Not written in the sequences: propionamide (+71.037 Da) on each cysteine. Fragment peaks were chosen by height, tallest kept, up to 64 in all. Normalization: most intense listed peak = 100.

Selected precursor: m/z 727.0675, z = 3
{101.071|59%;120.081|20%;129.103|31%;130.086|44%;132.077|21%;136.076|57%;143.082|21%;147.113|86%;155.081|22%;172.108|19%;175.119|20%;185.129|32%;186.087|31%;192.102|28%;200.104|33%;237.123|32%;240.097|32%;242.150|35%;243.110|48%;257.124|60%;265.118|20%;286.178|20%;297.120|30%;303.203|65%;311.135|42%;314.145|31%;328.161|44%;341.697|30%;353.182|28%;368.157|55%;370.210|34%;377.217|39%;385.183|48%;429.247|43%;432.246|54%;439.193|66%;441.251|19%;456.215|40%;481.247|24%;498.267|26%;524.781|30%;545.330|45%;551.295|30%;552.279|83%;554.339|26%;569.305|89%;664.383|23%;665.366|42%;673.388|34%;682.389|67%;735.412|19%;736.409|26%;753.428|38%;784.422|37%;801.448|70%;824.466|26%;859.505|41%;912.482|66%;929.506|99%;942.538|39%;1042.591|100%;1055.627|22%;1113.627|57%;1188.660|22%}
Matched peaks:
101.071: a1+
129.103: y1-H2O+
130.086: y1-NH3+
143.082: internal AA
147.113: y1+
172.108: a2+
185.129: internal IA
186.087: internal AN
200.104: b2+
242.150: internal QL
243.110: internal NQ
257.124: internal QQ
286.178: y3-NH3+
303.203: y3+
311.135: b3-NH3+
314.145: internal ANQ
328.161: b3+
370.210: internal QQL
385.183: internal QQQ
432.246: y4+
439.193: b4-NH3+
498.267: internal LQQQ
545.330: y5+
551.295: b5-H2O+
552.279: b5-NH3+
569.305: b5+
664.383: b6-H2O+
665.366: b6-NH3+
673.388: y6+
682.389: b6+
735.412: b7-H2O+
753.428: b7+
784.422: y7-NH3+
801.448: y7+
824.466: b8+
912.482: y8-NH3+
929.506: y8+
1042.591: y9+
1113.627: y10+
Possible sequences: {"QAQQLIAANQALQQQLEGVK": "99%"}
Modified residues: none
Calculated monoisotopic mass: 2178.1757 Da
Precursor mass error: +2.3 ppm
Share of listed intensity explained: 71%
Cleavages seen: 15 of 19
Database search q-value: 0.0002
Neutral mass: 2178.181 Da
Order taken from the database: Q1-A2, Q4-L5, N9-Q10, G18-V19

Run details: The sample was digested using trypsin. Instrument for these spectra: Q Exactive.